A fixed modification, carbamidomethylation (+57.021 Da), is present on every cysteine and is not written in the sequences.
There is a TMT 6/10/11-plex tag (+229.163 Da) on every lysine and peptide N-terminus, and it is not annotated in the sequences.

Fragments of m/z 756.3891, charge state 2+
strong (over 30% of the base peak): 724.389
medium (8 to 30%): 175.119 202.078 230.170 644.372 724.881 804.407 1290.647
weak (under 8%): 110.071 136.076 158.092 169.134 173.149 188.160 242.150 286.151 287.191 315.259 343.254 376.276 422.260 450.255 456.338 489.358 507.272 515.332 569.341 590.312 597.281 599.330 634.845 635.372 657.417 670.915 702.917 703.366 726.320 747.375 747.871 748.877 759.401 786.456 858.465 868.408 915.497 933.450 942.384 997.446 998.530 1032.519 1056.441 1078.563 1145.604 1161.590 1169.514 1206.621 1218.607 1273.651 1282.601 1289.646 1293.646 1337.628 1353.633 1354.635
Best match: GYGM[Oxidation]VDEVLQR
Confidence: confident, 99%
Alternative assignments: none found
Modified residues: oxidation on M4
Precursor error: -1.1 ppm
Intensity explained: 59%
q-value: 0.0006
Precursor neutral mass: 1510.764 Da
Order not shown by the fragments: V8-Q10
Interpreted peaks: 136.076 -> imm(Y), 158.092 -> y1-NH3, 175.119 -> y1, 230.170 -> whole tag, 286.151 -> y2-NH3, 287.191 -> b1, 422.260 -> a2, 450.255 -> b2, 507.272 -> b3, 515.332 -> y4, 590.312 -> b4-CH4SO, 644.372 -> y5, 724.389 -> parent-CH4SO 2+, 747.871 -> parent-NH3 2+, 759.401 -> y6, 804.407 -> b6-CH4SO, 858.465 -> y7, 868.408 -> b6, 933.450 -> b7-CH4SO, 997.446 -> b7, 998.530 -> y9-CH4SO, 1032.519 -> b8-CH4SO, 1145.604 -> b9-CH4SO, 1161.590 -> y10-CH4SO

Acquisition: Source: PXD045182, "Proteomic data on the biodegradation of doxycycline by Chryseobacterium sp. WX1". Source organism: Chryseobacterium sp. P567. The proteins had been digested by trypsin. Fragment spectra were generated by HCD and measured on Orbitrap Exploris 480.